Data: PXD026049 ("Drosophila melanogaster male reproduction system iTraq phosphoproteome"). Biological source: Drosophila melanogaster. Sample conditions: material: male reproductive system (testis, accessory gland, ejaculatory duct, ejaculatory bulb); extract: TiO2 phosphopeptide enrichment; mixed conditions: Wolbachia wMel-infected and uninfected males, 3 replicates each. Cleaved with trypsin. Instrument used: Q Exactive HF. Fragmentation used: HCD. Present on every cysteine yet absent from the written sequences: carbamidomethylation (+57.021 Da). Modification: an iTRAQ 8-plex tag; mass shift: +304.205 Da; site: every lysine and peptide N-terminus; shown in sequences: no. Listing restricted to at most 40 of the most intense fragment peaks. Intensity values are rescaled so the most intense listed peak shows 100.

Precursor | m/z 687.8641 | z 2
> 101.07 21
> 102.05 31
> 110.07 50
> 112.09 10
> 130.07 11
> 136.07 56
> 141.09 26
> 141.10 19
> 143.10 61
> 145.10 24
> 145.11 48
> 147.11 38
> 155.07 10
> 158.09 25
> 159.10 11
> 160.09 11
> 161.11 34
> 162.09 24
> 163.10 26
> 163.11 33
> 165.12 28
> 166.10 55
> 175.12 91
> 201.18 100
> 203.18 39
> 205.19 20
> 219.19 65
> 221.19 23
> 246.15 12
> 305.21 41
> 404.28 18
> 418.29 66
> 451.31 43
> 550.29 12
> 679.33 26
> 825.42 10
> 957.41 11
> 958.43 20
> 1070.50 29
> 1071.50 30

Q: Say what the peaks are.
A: 175.12 is y1 +R | 550.29 is y4 +FVE | 679.33 is y5 +E | 957.41 is y7 +YD | 418.29 is b1 +I | 825.42 is b4 +YDE | 158.09 is y1-NH3 | 102.05 is immonium E | 112.09 is immonium R-NH3 | 136.07 is immonium Y | 305.21 is intact tag

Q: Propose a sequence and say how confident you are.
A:
1. IYDEFVER, 0.98

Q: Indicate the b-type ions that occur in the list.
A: b1 and b4.

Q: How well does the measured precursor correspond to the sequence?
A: m/z calculated: 687.8640. Resulting error: +0.2 ppm.

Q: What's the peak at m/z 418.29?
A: It is b1 at m/z 418.29: the first residue (I), charge 1+.

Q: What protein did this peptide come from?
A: aldehyde dehydrogenase (NAD(+)) (Q4QPQ0), residues 376 to 383; the same sequence is also encoded elsewhere (other genes: 1).